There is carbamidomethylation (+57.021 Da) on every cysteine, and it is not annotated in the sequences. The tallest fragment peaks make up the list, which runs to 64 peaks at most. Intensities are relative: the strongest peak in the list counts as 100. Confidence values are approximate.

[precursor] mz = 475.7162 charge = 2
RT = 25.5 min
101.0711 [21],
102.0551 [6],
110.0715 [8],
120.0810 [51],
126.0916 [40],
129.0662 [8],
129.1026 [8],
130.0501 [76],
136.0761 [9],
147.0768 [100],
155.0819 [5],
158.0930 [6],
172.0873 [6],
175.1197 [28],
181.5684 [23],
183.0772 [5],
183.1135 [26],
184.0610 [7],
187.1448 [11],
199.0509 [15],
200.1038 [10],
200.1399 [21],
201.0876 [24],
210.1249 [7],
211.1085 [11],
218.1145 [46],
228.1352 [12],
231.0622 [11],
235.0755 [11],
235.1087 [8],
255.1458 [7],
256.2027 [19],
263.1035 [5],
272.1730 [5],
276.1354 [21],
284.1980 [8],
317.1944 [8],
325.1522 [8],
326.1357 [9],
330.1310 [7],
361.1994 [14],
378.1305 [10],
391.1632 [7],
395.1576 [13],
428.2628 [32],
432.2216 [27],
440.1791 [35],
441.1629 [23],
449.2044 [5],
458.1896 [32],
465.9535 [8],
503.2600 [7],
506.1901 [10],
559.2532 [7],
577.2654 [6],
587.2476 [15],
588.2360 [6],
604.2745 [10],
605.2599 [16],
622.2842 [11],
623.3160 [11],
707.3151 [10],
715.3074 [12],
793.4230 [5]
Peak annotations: y1 at 147.08, y2 at 218.11, b2 at 228.14, b4 at 458.19, b5 at 605.26, y1-H2O at 129.07, y1-NH3 at 130.05, y2-H2O at 200.10, y2-NH3 at 201.09, b2-H2O at 210.12, b2-NH3 at 211.11, b3-H2O at 325.15, b3-NH3 at 326.14, b4-H2O at 440.18, b4-NH3 at 441.16, b5-H2O at 587.25, b5-NH3 at 588.24, b6-H2O at 715.31, a1 at 101.07, a2 at 200.14, a5 at 577.27, internal DD at 231.06, internal DF-CO at 235.11, internal DF at 263.10, internal FQ at 276.14, internal VDD at 330.13, internal DDF at 378.13, internal DFQ at 391.16, internal DDFQ at 506.19, immonium F at 120.08
Hits: {"QVDDFQAQ": "near certain"}
Chemical formula: C40H59N11O16 | Mass error: +3.9 ppm | Share of listed intensity explained: 60% | From protein: Proteasome subunit beta type-4 (PRE1, P22141) | Taxon: Saccharomyces cerevisiae | Residues the ladder does not order: Q1-V2

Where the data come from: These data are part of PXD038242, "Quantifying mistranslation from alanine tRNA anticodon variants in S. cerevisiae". The biological material was derived from Saccharomyces cerevisiae. Digestion enzyme: trypsin. Instrument: Orbitrap Eclipse, HCD.